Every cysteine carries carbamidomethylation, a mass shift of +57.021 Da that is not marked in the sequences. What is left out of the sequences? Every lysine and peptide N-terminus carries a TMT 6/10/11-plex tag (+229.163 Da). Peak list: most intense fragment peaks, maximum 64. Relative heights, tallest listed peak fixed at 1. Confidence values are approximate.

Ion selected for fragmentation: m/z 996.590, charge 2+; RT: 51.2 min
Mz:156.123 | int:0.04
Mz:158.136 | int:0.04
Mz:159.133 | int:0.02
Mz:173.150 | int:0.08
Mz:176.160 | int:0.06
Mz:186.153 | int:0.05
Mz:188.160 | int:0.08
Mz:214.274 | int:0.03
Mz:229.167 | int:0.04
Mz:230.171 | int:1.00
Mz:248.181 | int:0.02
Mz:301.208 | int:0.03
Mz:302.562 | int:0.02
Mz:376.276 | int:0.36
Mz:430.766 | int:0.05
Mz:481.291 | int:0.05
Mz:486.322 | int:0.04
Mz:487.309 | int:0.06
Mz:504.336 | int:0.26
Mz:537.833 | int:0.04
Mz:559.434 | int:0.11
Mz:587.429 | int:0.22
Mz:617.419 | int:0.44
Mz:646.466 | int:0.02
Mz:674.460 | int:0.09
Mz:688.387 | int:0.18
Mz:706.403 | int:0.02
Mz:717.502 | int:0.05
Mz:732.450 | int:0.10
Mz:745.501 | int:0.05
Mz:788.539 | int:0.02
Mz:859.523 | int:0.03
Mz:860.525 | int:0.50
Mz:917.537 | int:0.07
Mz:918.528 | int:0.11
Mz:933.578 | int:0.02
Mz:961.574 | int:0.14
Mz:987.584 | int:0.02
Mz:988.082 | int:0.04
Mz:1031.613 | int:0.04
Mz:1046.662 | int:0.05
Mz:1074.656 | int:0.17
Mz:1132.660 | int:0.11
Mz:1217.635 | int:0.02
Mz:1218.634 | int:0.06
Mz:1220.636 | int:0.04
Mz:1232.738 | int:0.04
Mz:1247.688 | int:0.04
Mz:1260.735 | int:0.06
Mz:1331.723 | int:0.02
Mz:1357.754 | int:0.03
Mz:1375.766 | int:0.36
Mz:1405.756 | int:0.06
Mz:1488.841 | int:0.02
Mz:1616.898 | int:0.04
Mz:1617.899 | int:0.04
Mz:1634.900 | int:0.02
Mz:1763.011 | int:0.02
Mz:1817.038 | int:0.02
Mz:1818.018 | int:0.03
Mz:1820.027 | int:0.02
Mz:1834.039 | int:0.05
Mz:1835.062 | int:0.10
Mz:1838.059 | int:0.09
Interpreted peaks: y1 at 376.276 | y2 at 504.336 | y3 at 617.419 | y4 at 732.450 | y5 at 918.528 | y6 at 1031.613 | y7 at 1132.660 | y8 at 1247.688 | y10 at 1405.756 | b1 at 587.429 | b2 at 674.460 | b3 at 745.501 | b4 at 860.525 | b5 at 961.574 | b5 2+ at 481.291 | b6 at 1074.656 | b6 2+ at 537.833 | b7 at 1260.735 | b8 at 1375.766 | b8 2+ at 688.387 | b9 at 1488.841 | b10 at 1616.898 | y2-H2O at 486.322 | y2-NH3 at 487.309 | b8-H2O at 1357.754 | a1 at 559.434 | a2 at 646.466 | a3 at 717.502 | a5 at 933.578 | a6 at 1046.662 | a7 at 1232.738 | p-H2O 2+ at 987.584 | p-NH3 2+ at 988.082 | whole tag at 230.171 | b10 isotope at 1617.899
Call: KSADTLWDIQK
Confidence: very high
Modifications: only the fixed ones
Formula: C82[13C]12H153N18[15N]3O25
Theoretical neutral mass: 1991.1660 Da
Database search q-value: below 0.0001
From protein: L-lactate dehydrogenase B chain (Ldhb, P16125)
Residues: 319-329
Protein's organism: Mus musculus
Neutral mass: 1991.165 Da

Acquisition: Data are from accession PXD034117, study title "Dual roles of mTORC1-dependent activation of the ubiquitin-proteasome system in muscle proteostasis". The sample derives from Mus musculus. The sample: material: skeletal muscle. The peptides come from proteins digested with trypsin. The instrument was Q Exactive HF.